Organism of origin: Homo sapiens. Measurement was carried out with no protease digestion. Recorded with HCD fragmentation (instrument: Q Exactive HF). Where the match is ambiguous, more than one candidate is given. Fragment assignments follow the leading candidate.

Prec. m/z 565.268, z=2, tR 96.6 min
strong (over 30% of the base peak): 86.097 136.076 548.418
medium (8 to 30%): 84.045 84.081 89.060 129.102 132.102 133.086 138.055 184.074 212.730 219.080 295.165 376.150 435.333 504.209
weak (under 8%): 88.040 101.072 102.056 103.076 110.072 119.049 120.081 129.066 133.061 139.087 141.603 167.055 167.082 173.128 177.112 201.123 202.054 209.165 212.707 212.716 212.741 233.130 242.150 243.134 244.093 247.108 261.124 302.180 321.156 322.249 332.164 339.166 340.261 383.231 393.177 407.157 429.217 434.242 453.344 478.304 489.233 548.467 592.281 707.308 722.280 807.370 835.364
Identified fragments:
84.045 imm Q-NH3
86.097 imm L/I
88.040 imm D
101.072 imm Q
132.102 y(1)
136.076 imm Y
219.080 b(2)
295.165 y(2)
332.164 b(3)
376.150 internal PYD
407.157 internal YDQ
429.217 b(4)
489.233 internal LPYD
504.209 internal PYDQ
592.281 b(5)
707.308 b(6)
807.370 a(7)
835.364 b(7)
Suggested sequence: AM(ox)LPYDQYL
Posterior probability: 99%
Competing matches: none
PTMs: oxidation on M2
Chemical formula: C52H76N10O16S
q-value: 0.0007
Species: Homo sapiens
Stretches of unproven order: A1-M2